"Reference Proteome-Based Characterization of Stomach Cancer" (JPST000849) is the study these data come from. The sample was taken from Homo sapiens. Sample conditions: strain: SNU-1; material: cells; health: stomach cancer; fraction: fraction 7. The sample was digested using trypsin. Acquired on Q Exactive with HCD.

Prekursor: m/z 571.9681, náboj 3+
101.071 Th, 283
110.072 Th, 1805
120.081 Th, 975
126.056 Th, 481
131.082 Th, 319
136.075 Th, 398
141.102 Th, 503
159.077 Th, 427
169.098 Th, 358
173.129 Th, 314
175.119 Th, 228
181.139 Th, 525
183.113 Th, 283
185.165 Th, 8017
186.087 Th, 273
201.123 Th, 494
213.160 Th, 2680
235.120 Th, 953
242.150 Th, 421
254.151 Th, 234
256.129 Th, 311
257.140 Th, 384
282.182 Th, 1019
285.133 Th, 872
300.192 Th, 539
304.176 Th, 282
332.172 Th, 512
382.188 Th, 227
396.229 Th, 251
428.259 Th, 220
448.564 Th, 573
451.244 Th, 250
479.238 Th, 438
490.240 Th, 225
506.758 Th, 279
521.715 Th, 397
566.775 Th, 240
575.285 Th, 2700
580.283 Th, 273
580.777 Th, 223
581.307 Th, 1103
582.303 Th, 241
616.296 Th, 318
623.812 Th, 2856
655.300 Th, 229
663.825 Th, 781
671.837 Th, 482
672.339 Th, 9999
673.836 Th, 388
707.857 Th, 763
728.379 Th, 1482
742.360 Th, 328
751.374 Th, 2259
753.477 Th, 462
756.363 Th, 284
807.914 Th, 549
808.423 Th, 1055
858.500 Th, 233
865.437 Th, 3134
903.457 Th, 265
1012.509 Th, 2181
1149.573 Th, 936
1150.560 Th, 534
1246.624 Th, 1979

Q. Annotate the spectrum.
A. y1 181.139, y3 396.229, y5 581.307, y6 728.379, y7 865.437, y8 1012.509, y8++ 506.758, y9 1149.573, y9++ 575.285, y10 1246.624, y10++ 623.812, y11++ 672.339, y12++ 707.857, y13++ 751.374, y14++ 807.914, b2 213.160, b3 300.192, y9-NH3++ 566.775, y11-NH3++ 663.825, b3-H2O 282.182, a2 185.165, int SA-CO 131.082, int AP-CO 141.102, int SA 159.077, int AP 169.098, int LS-CO 173.129, int LS-H2O 183.113, int GQ 186.087, int LS 201.123, int PH 235.120, int SAP 256.129, int HF-CO 257.140, int HF 285.133, int PPH 332.172, int PHF 382.188, int PPHF 479.238, int PPHFH 616.296, imm(Q) 101.071, imm(H) 110.072, imm(F) 120.081

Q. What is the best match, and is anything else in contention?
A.
- VLSAPPHFHFGQTNR[Label:13C(6)] | 99%